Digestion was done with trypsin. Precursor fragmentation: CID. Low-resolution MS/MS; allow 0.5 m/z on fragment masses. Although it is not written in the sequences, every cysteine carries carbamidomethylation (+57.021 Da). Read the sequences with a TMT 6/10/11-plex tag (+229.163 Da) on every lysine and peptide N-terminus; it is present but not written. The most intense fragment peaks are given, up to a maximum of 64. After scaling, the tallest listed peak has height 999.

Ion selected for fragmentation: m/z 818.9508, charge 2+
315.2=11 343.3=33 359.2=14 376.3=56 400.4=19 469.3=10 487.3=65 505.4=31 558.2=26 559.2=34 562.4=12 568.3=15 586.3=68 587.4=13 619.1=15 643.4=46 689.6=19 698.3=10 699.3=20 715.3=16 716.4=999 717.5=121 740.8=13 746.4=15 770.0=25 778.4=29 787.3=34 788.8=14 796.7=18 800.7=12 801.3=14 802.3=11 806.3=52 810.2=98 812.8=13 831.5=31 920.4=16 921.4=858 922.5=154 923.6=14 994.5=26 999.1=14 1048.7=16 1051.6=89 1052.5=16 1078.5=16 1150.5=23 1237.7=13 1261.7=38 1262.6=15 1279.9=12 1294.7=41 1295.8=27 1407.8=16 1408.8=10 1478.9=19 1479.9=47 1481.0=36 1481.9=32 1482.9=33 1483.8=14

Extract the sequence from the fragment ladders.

Precursor m/z 818.9508 at 2+ works out to 1635.887 Da neutral mass.

y-ion series, C-terminus onward, starting at 19.018 (water plus a proton):
y1 376.3: +357.3 = K(+229.16)
y2 505.4: +129.1 = E
y4 716.4: +211.0 = a gap that may be N + P (this step gives no order)
y5 831.5: +115.1 = D
y6 994.5: +163.0 = Y
y7 1051.6: +57.1 = G
y8 1150.5: +98.9 = V
y10 1294.7: +144.2 = a gap that may be G + S (this step gives no order)
Gap from the last y ion to MH+: 342.2 = L/I with the terminal +229.16

b series (read from the N-terminus; start 1.007, a proton):
b1 343.3: +342.3 = L/I with the terminal +229.16
b? 586.3: +243.0 = a gap that may be D + Q, or E + N, or G + W, or R + S (this step gives no order)
b? 643.4: +57.1 = G
b? 921.4: +278.0 = a gap that may be D + Y, or F + M, or M + M(+15.99) (this step gives no order)
b? 1261.7: +340.3 = unidentified residues
The gap from the last b ion to the whole peptide (MH+, less water) is 357.2, which corresponds to K(+229.16)

Result: L<gap 144.2>VGYD<gap 211.0>EK, incomplete where a mass is shown. L stands for leucine or isoleucine, which have the same mass.

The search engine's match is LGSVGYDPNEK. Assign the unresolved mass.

144.2: GS, 144.053 by calculation
211.0: PN, 211.096 by calculation
The whole peptide comes to 1635.887 Da, against 1635.887 measured.

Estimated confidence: 99%
Explained peaks: 376.3 y1, 505.4 y2, 716.4 y4, 831.5 y5, 994.5 y6, 1051.6 y7, 1150.5 y8, 1294.7 y10, 343.3 b1, 586.3 b4, 643.4 b5, 921.4 b7, 1261.7 b10, 810.2 precursor-H2O++, 587.4 b4 13C, 717.5 y4 13C, 922.5 b7 13C, 1052.5 y7 13C, 1262.6 b10 13C, 1295.8 y10 13C